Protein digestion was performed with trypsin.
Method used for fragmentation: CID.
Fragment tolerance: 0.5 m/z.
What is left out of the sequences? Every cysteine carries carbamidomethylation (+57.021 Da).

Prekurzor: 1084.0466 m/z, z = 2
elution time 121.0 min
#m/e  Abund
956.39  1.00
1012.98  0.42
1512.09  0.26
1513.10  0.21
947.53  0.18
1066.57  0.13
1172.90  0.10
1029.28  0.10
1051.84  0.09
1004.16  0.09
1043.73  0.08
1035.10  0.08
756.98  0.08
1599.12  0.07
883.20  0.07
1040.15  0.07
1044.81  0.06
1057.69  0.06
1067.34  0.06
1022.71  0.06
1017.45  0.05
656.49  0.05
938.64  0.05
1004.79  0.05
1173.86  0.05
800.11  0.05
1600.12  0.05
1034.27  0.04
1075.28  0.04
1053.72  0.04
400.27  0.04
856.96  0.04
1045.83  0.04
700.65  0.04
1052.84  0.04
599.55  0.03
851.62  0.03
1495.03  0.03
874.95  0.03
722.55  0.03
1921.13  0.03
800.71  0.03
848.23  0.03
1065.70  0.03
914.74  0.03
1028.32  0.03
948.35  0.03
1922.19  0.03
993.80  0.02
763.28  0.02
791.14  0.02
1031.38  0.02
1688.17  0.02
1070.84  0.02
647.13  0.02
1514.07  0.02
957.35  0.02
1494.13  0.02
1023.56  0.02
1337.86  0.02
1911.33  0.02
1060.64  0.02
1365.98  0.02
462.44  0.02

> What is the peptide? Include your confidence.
{"[+27.9949]-DIPTNSPELEETLTHTITK": "strong"}

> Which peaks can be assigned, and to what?
462.44 (y4+), 599.55 (y5+), 700.65 (y6+), 914.74 (y8+), 1043.73 (y9+), 1172.90 (y10+), 1512.09 (y13+), 1599.12 (y14+), 800.11 (y14++), 1911.33 (y17+), 956.39 (y17++), 1012.98 (y18++), 656.49 (b6+), 1494.13 (y13-H2O+), 1495.03 (y13-NH3+), 1337.86 (b12-NH3+), 1688.17 (b15-H2O+), 1075.28 (prec-H2O++), 1044.81 (y9+ isotope), 1173.86 (y10+ isotope), 1513.10 (y13+ isotope), 1600.12 (y14+ isotope)

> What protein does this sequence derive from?
Kininogen-1 (KNG1, P01042), residues 270 to 288.

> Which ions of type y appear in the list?
y4, y5, y6, y8, y9, y10, y13, y14, y17 and y18.